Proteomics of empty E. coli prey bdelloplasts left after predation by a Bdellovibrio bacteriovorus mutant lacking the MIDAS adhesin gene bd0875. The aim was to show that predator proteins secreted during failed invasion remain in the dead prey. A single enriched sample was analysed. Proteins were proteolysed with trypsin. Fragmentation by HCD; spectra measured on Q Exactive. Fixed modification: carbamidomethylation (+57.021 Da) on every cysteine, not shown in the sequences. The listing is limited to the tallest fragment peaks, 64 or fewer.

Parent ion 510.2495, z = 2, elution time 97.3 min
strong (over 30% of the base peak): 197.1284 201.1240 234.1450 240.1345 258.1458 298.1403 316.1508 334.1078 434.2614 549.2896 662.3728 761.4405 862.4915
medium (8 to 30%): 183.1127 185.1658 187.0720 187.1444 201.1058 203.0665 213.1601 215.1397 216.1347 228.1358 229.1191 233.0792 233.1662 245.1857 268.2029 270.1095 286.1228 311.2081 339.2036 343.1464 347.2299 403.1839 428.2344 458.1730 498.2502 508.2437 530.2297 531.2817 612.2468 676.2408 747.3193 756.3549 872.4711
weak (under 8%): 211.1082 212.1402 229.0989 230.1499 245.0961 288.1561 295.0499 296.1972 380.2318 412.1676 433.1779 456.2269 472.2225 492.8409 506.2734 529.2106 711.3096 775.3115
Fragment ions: y2+ (245.19) | b2+ (187.07) | b3+ (334.11) | b4+ (433.18) | b5+ (530.23) | b8+ (775.31) | b3-CH4SO+ (270.11) | a8+ (747.32)
Best candidate: DAM(ox)VPMGGLL
Probability correct: 65%
Precursor neutral mass: 1018.484 Da